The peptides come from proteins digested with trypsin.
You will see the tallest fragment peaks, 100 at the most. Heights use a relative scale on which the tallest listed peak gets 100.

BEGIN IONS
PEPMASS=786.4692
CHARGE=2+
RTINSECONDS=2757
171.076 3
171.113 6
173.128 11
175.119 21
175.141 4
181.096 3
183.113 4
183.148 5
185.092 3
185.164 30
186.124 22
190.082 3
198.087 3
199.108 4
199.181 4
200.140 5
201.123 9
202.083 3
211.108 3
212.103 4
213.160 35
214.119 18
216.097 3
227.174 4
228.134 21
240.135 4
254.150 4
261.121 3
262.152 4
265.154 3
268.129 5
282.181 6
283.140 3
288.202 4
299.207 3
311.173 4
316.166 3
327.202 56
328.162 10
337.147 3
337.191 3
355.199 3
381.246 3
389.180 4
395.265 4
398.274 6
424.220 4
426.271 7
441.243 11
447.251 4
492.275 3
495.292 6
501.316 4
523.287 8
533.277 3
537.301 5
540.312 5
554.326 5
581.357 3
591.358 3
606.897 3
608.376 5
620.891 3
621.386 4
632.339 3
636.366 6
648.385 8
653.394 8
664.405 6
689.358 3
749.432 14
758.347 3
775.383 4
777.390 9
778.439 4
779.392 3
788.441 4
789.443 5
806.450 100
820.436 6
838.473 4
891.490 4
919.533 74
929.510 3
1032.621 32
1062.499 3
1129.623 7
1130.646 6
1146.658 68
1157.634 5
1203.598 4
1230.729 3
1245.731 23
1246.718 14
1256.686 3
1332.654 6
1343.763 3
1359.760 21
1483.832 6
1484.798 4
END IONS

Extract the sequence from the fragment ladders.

The precursor, m/z 786.4692 with charge state 2+, has neutral mass 1570.924 Da.

We read the y series from the C-terminus, starting from water plus a proton (19.018):
y1 175.119: +156.101 = R
y2 288.202: +113.083 = L/I
y4 501.316: +213.114 = a gap that fits G + R, or N + V (order open)
y5 648.385: +147.069 = F
y6 749.432: +101.047 = T
y7 806.450: +57.018 = G
y8 919.533: +113.083 = L/I
y9 1032.621: +113.088 = L/I
y10 1146.658: +114.037 = N
y11 1245.731: +99.073 = V
y12 1359.760: +114.029 = N
Step from the last y ion to MH+: 212.17 = a gap that fits L/I + V (order open)

b series, read from the N-terminus, starting from a proton (1.007):
b2 213.160: +212.153 = a gap that fits L/I + V (order open)
b3 327.202: +114.042 = N
b4 426.271: +99.069 = V
b5 540.312: +114.041 = N
b6 653.394: +113.082 = L/I

Combined: <212.153>NVNLLGTF<213.114>LR. These steps give only the mass of each gap. Mass does not tell L from I, so L stands for either.

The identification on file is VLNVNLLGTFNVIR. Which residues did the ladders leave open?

The gap of 212.153 is VL, calculated 212.152.
The gap of 213.114 is NV, calculated 213.111.
Whole peptide: calculated 1570.920 Da, measured 1570.924.

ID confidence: very strong, 99%
Fragment annotation: 171.113 is LG internal | 175.119 is y1 | 185.164 is a2 | 186.124 is NV-CO internal | 199.181 is LL-CO internal | 200.140 is LN-CO internal | 213.160 is b2 | 214.119 is NV internal | 227.174 is LL internal | 228.134 is LN internal | 288.202 is y2 | 299.207 is a3 | 327.202 is b3 | 328.162 is NVN internal | 398.274 is a4 | 426.271 is b4 | 441.243 is LNVN internal | 501.316 is y4 | 523.287 is b5-NH3 | 540.312 is b5 | 636.366 is b6-NH3 | 648.385 is y5 | 653.394 is b6 | 749.432 is y6 | 788.441 is y7-H2O | 806.450 is y7 | 919.533 is y8 | 1032.621 is y9 | 1129.623 is y10-NH3 | 1146.658 is y10 | 1245.731 is y11 | 1359.760 is y12